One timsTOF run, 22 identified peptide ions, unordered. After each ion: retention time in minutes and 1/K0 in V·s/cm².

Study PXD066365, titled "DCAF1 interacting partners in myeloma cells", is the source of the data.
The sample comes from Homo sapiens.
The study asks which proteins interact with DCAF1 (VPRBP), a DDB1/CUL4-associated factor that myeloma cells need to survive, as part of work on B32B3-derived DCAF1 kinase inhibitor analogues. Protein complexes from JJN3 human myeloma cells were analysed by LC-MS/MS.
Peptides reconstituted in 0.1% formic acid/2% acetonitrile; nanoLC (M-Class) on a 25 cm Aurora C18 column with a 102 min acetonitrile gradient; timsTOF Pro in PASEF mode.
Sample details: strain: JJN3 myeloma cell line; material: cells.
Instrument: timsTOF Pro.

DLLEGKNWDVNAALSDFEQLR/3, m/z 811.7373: 107.8 min, 1/K0 0.927
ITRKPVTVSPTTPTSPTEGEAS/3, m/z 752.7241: 48.2 min, 1/K0 0.863
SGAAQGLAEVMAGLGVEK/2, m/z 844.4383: 99.5 min, 1/K0 1.066
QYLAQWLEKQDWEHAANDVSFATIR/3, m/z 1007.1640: 101.4 min, 1/K0 1.029
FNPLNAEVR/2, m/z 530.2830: 61.2 min, 1/K0 0.844
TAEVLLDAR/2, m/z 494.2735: 53.0 min, 1/K0 0.816
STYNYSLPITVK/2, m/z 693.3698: 79.2 min, 1/K0 0.951
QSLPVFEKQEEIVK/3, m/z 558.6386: 67.6 min, 1/K0 0.857
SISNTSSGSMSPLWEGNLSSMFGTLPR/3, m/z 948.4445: 109.6 min, 1/K0 1.031
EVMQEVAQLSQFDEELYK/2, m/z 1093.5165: 104.1 min, 1/K0 1.198
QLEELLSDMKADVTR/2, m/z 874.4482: 90.8 min, 1/K0 1.124
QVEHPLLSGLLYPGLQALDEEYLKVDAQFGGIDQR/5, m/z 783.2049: 114.2 min, 1/K0 1.035
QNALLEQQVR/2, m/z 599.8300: 47.9 min, 1/K0 0.888
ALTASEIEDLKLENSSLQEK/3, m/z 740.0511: 79.3 min, 1/K0 0.958
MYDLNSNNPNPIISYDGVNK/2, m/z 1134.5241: 86.8 min, 1/K0 1.196
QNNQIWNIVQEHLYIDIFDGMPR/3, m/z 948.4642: 113.5 min, 1/K0 1.002
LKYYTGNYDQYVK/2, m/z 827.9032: 61.6 min, 1/K0 1.063
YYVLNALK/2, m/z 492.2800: 70.2 min, 1/K0 0.842
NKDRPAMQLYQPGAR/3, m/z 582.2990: 42.8 min, 1/K0 0.817
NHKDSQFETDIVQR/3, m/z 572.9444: 42.4 min, 1/K0 0.775
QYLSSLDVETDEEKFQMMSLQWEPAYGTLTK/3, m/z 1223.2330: 108.3 min, 1/K0 1.153
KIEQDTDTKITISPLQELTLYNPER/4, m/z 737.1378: 94.7 min, 1/K0 0.941